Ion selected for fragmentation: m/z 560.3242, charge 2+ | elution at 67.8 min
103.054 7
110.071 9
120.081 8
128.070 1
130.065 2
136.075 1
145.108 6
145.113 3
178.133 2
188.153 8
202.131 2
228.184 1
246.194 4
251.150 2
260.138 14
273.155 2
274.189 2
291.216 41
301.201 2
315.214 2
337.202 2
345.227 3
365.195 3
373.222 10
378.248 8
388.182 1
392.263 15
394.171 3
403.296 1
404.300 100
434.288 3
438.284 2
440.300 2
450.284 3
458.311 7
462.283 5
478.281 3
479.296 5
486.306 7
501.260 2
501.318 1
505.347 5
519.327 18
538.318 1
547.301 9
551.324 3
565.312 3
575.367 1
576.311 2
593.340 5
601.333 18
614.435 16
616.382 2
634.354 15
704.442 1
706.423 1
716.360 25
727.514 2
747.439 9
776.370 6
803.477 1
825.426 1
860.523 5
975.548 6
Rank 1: [iTRAQ4plex]-DLIDDLK[iTRAQ4plex]
Posterior probability: 50%
Alternatives: [iTRAQ4plex]-DLLDDLK[iTRAQ4plex] (50%)
Neutral mass: 1118.634 Da
Interpreted peaks for the leading candidate: 291.216 -> y1 +K[iTRAQ4plex] | 404.300 -> y2 +L | 519.327 -> y3 +D | 634.354 -> y4 +D | 747.439 -> y5 +I | 860.523 -> y6 +L | 260.138 -> b1 +[iTRAQ4plex]-D | 373.222 -> b2 +L | 486.306 -> b3 +I | 601.333 -> b4 +D | 716.360 -> b5 +D | 274.189 -> y1-NH3 | 501.318 -> y3-H2O | 345.227 -> a2 | 458.311 -> a3 | 551.324 -> prec-H2O++

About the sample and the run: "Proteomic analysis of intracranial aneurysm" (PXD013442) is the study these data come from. Sample origin: Homo sapiens. Experimental condition: material: brain vessel tissue; groups in itraq mix: control and three intracranial aneurysm subgroups (pooled). The protease used was trypsin. MS/MS on LTQ Orbitrap, fragmentation by HCD.